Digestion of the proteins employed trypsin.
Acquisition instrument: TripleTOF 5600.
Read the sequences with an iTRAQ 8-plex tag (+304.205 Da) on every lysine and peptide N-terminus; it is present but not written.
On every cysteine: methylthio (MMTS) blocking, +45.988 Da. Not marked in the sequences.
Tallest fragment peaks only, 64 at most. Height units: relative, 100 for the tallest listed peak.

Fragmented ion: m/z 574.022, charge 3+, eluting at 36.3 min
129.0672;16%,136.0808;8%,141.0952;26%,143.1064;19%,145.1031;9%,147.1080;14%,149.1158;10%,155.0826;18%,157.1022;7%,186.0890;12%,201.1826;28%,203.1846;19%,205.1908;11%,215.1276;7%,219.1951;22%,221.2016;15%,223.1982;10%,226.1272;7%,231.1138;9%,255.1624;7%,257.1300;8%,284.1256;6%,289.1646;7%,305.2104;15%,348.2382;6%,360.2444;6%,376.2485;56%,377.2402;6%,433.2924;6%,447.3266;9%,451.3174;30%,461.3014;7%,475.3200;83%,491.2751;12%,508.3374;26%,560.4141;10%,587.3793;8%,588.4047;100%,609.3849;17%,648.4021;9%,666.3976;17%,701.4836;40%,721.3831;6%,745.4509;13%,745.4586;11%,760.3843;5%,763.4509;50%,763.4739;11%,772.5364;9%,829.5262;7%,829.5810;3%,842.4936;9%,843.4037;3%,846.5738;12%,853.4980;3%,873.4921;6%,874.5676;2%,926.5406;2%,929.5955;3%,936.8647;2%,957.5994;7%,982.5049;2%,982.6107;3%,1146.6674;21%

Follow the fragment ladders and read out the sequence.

For the precursor at m/z 574.022 in charge state 3+, the neutral mass is 1719.044 Da.

The y series goes from the C-terminus, and its starting value is water plus a proton (19.018):
y1 451.3174: +432.2996 = K(+304.21)
y2 508.3374: +57.0200 = G
y3 609.3849: +101.0475 = T
y4 666.3976: +57.0127 = G
y5 763.4509: +97.0533 = P
The last y ion falls 956.60 short of MH+, which corresponds to a gap, left open

b series read N-terminus first; origin at a proton (1.007):
b1 376.2485: +375.2412 = A with the terminal +304.21
b2 475.3200: +99.0715 = V
b3 588.4047: +113.0847 = L/I
b4 701.4836: +113.0789 = L/I
b(n) 957.5994: +256.1158 = a mass that would fit Q + Q

These singly charged ions give only part of the sequence: AVLL<gap 256.1158>PGTGK. L = Leu or Ile.

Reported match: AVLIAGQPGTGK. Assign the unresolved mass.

The gap of 256.1158 is AGQ, calculated 256.117.
Its calculated mass is 1719.050 Da, and the precursor gives 1719.044.

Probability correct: 99%
Fragment assignments: int. PG = 155.08 | whole tag = 305.21 | b1 = 376.25 | a2 = 447.33 | y1 = 451.32 | b2 = 475.32 | y2 = 508.34 | b3 = 588.40 | y3 = 609.38 | y4-18 = 648.40 | y4 = 666.40 | b4 = 701.48 | y5-18 = 745.45 | y5 = 763.45 | b7 = 957.60